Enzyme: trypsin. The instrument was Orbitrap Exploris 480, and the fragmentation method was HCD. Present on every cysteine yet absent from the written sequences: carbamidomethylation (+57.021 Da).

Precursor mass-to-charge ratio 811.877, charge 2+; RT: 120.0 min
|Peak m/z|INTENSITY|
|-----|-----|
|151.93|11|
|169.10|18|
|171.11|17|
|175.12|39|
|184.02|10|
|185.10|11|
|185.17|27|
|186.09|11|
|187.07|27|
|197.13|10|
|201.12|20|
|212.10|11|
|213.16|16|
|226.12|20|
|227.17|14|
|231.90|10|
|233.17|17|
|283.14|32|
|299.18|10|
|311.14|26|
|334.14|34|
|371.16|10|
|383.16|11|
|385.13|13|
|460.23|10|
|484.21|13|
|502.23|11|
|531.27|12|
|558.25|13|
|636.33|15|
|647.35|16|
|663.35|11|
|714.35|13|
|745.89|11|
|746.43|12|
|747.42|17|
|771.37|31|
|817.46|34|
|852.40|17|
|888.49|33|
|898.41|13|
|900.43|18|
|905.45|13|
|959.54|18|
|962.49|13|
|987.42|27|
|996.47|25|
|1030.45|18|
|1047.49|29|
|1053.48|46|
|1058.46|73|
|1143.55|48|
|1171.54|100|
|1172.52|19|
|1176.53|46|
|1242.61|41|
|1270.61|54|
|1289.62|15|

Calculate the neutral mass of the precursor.
The m/z less the proton mass (1.00728), all multiplied by 2, is 1621.739 Da.

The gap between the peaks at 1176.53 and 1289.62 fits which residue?
The gap amounts to 113.09; the matching residue is leucine or isoleucine (L/I) at residue mass 113.08.

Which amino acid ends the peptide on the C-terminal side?
Residue: arginine (R).

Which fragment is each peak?
  175.12 y1 +R
  714.35 y5
  771.37 y6 +G
  900.43 y7 +E
  1047.49 y8 +F
  1176.53 y9 +E
  1289.62 y10 +I
  187.07 b2 +DA
  334.14 b3 +F
  1030.45 y8-NH3
  558.25 b5-H2O

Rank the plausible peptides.
DAFIEFEGQTYFR
Confidence: 0.99

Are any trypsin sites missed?
Missed sites: 0.

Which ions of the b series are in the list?
b2 and b3.

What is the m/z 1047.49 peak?
At m/z 1047.49 the ion is y8, which denotes the last 8 residues (FEGQTYFR), charge 1+.